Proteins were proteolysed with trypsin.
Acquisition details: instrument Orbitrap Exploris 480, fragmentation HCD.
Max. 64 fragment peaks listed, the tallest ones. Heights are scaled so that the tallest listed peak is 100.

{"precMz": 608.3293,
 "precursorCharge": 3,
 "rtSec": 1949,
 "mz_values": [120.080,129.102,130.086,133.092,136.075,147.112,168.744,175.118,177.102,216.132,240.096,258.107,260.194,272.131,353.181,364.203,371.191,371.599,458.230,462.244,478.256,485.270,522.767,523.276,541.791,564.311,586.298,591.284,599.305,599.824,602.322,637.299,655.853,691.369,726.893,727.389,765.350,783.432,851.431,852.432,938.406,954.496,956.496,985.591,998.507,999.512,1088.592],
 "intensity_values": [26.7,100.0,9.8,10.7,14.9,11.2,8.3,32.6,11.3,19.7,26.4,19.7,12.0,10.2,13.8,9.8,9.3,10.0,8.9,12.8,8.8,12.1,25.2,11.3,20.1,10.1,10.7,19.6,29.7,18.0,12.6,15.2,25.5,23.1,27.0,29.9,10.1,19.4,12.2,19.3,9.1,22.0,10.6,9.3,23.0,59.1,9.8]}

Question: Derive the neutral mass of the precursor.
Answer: By the relation M = (m/z − 1.00728) × 3, M is 1821.966 Da.

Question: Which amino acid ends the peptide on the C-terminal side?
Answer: Arginine, written R.

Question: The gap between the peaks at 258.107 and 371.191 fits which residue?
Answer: The residue mass of leucine or isoleucine (L/I) is 113.084, which matches the gap of 113.084.

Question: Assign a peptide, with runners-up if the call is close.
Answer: EQLAALDKGEEHLITR [0.99]

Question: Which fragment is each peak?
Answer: 175.118 is y1 | 240.096 is b2-H2O | 258.107 is b2 | 353.181 is b3-H2O | 371.191 is b3 | 541.791 is y9++ | 599.305 is y10++ | 602.322 is precursor-H2O+++ | 655.853 is y11++ | 691.369 is y12++ | 726.893 is y13++ | 727.389 is y13++ isotope | 783.432 is y14++ | 852.432 is b8-NH3 | 954.496 is y8